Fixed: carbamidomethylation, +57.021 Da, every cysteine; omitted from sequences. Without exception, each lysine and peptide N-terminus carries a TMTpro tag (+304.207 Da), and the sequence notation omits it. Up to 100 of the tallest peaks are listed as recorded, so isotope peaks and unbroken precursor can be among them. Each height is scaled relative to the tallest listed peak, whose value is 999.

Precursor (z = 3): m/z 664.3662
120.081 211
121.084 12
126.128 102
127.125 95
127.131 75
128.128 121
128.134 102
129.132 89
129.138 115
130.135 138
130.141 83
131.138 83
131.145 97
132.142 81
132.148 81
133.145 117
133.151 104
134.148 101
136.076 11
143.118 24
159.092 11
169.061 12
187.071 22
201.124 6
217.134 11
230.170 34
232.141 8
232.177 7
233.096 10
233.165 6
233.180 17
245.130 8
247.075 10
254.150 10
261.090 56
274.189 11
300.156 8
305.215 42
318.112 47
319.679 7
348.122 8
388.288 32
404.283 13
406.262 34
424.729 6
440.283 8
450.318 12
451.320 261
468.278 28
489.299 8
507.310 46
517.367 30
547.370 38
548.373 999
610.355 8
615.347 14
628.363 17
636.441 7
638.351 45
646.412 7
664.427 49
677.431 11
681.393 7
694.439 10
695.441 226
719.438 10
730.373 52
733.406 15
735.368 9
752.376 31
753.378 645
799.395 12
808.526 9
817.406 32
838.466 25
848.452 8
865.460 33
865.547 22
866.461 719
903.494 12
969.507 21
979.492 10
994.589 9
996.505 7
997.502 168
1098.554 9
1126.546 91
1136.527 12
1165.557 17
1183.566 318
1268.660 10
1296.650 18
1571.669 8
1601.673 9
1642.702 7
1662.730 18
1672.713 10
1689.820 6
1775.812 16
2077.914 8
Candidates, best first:
- TTMDLMEGIFPK 99%
PTMs: only the fixed ones
Formula: C77[13C]14H149N15[15N]4O25S2
Explained intensity: 89%
Residues the ladder does not order: none
Interpreted peaks:
- 451.320: y1
- 548.373: y2
- 695.441: y3
- 808.526: y4
- 865.547: y5
- 994.589: y6
- 406.262: b1
- 507.310: b2
- 638.351: b3
- 753.378: b4
- 866.461: b5
- 997.502: b6
- 1126.546: b7
- 1183.566: b8
- 1296.650: b9
- 677.431: y3-H2O
- 489.299: b2-H2O
- 735.368: b4-H2O
- 848.452: b5-H2O
- 979.492: b6-H2O
- 1165.557: b8-H2O
- 610.355: a3
- 838.466: a5
- 969.507: a6
- 1098.554: a7
- 1268.660: a9
- 169.061: int. EG-H2O
- 187.071: int. EG
- 233.096: int. TM
- 245.130: int. LM
- 247.075: int. MD
- 261.090: int. ME
- 300.156: int. EGI
- 318.112: int. MEG
- 348.122: int. TMD
- 120.081: immonium F
- 305.215: tag ion
- 126.128: tag reporter
- 127.125: tag reporter
- 127.131: tag reporter
- 128.128: tag reporter
- 128.134: tag reporter
- 129.132: tag reporter
- 129.138: tag reporter
- 130.135: tag reporter
- 130.141: tag reporter
- 131.138: tag reporter
- 131.145: tag reporter
- 132.142: tag reporter
- 132.148: tag reporter
- 133.145: tag reporter
- 133.151: tag reporter
- 134.148: tag reporter
- 121.084: immonium F iso1

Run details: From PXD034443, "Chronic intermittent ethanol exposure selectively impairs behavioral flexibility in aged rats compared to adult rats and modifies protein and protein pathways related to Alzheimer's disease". The biological material was derived from Rattus norvegicus. Recorded for this sample: material: hippocampus; time: young adult (8 weeks old at start); tmt mix: ethanol gavage and water gavage rats; fraction: 10. Digest: trypsin. The spectra were recorded on Q Exactive HF.